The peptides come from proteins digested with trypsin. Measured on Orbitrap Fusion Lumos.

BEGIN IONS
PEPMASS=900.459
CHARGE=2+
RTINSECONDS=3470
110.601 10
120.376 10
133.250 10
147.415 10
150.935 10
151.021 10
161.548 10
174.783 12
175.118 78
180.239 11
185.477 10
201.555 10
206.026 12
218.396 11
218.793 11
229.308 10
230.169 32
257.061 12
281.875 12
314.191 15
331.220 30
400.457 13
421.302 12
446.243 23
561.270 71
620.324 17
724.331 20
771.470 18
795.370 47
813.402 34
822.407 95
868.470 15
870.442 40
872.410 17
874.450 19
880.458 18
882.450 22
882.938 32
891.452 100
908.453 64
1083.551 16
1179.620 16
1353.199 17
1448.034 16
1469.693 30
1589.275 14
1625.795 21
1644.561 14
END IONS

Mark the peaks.
175.118 is y1, 331.220 is y2, 620.324 is y10++, 446.243 is b2, 561.270 is b3, 724.331 is b4, 795.370 is b5, 908.453 is b6, 1469.693 is b11, 1625.795 is b12, 813.402 is b12++, 314.191 is y2-NH3, 874.450 is y7-H2O, 880.458 is a6, 891.452 is prec-H2O++, 230.169 is intact tag

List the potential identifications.
[TMT6plex]-SEDYALPSYVDRR, probability 99%

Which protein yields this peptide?
Cytochrome c oxidase subunit 4 (COX4I1, A0ABI7WGZ5), residues 39 to 51.

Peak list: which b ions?
b2, b3, b4, b5, b6, b11 and b12.